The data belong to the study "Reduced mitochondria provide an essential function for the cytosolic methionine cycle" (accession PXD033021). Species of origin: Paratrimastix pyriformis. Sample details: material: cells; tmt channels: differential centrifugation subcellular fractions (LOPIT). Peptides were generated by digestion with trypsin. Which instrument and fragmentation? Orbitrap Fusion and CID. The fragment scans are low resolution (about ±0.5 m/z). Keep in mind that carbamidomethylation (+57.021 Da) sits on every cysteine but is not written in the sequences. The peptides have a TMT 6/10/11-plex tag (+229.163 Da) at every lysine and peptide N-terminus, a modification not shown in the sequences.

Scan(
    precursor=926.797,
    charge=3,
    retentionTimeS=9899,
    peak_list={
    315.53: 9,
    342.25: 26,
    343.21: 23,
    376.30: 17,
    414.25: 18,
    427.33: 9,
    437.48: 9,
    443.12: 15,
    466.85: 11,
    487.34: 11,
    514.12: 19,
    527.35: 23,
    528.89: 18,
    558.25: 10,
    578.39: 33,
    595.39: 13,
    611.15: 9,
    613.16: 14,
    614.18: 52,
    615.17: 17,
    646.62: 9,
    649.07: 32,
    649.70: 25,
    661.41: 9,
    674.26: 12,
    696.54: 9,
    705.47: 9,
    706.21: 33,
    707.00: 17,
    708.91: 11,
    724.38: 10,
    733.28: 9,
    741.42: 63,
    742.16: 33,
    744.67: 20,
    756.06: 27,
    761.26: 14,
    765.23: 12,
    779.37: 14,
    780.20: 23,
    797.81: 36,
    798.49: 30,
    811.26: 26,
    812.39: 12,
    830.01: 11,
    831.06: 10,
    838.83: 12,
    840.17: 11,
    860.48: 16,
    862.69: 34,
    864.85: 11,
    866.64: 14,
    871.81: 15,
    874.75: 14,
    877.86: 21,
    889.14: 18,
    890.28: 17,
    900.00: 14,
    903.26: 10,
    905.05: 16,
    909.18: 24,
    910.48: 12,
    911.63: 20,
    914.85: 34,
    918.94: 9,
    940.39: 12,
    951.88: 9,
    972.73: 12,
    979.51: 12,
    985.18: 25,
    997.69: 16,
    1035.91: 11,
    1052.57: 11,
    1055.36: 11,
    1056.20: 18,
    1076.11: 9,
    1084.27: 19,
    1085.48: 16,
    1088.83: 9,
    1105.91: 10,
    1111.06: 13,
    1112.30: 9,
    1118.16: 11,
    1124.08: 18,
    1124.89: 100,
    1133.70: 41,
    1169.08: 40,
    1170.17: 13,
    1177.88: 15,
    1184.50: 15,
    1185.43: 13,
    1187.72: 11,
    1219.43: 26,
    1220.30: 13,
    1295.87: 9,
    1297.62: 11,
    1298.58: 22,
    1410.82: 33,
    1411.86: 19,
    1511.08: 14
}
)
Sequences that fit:
#1 ALDDLQAQAAAIAIEDEPTVATCY, probable, 90%
Calculated mass: 2777.3632 Da; Bond coverage: 12 of 23; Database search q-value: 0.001; Protein's organism: Paratrimastix pyriformis; Neutral mass: 2777.369 Da
Explained peaks:
342.25  y2 +CY
443.12  y3 +T
514.12  y4 +A
613.16  y5 +V
811.26  y7 +PT
940.39  y8 +E
1055.36  y9 +D
1184.50  y10 +E
1297.62  y11 +I
414.25  b2 +AL
578.39  b9^2+
1410.82  b12 +AAI
706.21  b12^2+
741.42  b13^2+ +A
797.81  b14^2+ +I
862.69  b15^2+ +E
1169.08  b21^2+
1219.43  b22^2+ +T
812.39  y7 13C
1185.43  y10 13C
1411.86  b12 13C